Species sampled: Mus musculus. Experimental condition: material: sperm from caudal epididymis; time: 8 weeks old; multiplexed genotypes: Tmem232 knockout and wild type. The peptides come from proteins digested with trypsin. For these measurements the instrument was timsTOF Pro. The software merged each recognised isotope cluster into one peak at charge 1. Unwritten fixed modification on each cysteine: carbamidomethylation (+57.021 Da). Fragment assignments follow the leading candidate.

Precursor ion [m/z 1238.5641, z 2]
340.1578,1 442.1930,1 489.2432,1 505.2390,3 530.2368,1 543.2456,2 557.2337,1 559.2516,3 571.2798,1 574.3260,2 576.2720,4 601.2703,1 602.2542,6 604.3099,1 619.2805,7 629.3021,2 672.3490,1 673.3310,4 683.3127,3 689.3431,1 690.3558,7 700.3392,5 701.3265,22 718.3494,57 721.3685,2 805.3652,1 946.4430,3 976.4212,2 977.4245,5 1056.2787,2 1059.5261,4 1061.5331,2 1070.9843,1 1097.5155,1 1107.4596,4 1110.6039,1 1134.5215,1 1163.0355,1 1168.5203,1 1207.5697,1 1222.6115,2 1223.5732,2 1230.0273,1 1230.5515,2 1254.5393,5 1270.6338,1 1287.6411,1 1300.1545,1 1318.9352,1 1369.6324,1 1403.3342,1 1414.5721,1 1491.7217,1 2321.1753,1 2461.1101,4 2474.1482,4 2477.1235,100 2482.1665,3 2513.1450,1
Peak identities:
689.3431  y_6
976.4212  y_9
1107.4596  y_10
1254.5393  y_11
505.2390  b_5
619.2805  b_6
718.3494  b_7
946.4430  b_9
1059.5261  b_10
340.1578  b_4-H2O
601.2703  b_6-H2O
602.2542  b_6-NH3
700.3392  b_7-H2O
701.3265  b_7-NH3
690.3558  a_7
489.2432  int QFNV
Rank 1: AASQFNVPMLYFMGDDDGQLEK, probability 0.90
Mods: none
Formula: C109H162N26O36S2
Monoisotopic mass: 2475.1086 Da
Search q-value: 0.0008
Cleavage: one end was not made by the enzyme